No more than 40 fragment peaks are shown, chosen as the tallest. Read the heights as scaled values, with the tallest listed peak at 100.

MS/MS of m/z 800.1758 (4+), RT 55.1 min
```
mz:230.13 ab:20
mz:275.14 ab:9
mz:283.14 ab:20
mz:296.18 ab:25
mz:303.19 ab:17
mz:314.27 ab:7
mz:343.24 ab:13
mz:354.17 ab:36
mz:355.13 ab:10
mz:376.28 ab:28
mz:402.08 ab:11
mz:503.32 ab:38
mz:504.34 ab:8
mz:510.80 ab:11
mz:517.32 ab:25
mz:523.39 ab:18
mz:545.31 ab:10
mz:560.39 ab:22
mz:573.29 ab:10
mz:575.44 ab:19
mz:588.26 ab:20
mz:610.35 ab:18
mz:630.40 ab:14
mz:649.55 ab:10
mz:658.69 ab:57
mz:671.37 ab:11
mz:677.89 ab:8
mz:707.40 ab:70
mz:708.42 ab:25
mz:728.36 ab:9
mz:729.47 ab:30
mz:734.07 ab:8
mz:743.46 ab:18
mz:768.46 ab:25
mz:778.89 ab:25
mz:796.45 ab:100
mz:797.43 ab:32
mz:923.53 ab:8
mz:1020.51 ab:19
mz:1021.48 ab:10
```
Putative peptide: [+229.1629]-LC[+57.0215]PPVPGQALM[+15.9949]GMVVSPPTPSEPSFK[+229.1629], low; or [+229.1629]-LC[+57.0215]PPVPGQALMGM[+15.9949]VVSPPTPSEPSFK[+229.1629], very low
The fragments leave the site open.
Protein: Alanine aminotransferase 1 (Gpt, Q8QZR5)
Position in protein: 348-373
Organism: Mus musculus
Precursor neutral mass: 3196.674 Da
Fragment assignments, taking the likeliest candidate:
- y1, 376.28
- y2, 523.39
- y3, 610.35
- y4, 707.40
- y4++, 354.17
- y6, 923.53
- y7, 1020.51
- y7++, 510.80
- y10++, 658.69
- b1, 343.24
- b2, 503.32
- b5, 796.45
- b9++, 575.44
- b12++, 734.07
- a5, 768.46
- b2 M+1, 504.34
- y4 M+1, 708.42
- b5 M+1, 797.43
- y7 M+1, 1021.48

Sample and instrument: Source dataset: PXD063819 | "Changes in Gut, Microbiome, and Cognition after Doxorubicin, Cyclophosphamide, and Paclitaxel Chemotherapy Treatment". The sample was obtained from Mus musculus. Digestion was done with trypsin. Measurements were performed with Orbitrap Eclipse as the instrument. Fragment tolerance: 0.5 m/z.